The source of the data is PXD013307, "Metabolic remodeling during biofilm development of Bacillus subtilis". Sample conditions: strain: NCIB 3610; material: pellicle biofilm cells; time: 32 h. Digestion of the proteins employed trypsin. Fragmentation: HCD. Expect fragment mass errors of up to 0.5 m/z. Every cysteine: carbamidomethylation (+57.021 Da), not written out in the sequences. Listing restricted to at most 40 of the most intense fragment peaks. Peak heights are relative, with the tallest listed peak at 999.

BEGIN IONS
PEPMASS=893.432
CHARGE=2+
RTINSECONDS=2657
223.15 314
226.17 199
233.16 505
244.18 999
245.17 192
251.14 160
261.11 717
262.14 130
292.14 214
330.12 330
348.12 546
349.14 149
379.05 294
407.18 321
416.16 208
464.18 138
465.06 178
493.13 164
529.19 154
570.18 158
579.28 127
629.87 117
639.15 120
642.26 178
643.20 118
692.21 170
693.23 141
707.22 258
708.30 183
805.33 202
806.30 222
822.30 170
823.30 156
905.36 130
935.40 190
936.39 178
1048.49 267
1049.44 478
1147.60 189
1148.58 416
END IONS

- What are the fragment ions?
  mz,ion
244.18,y2 +PK
407.18,y3 +Y
570.18,y4 +Y
707.22,y5 +H
822.30,y6 +D
935.40,y7 +L
1048.49,y8 +L
1147.60,y9 +V
261.11,b2 +ME
348.12,b3 +S
639.15,b5 +YQ
226.17,y2-H2O
805.33,y6-NH3
330.12,b3-H2O
493.13,b4-H2O
233.16,a2

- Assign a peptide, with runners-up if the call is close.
  MESYQVLLDHYYPK (0.99)

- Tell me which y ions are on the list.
  y2, y3, y4, y5, y6, y7, y8 and y9.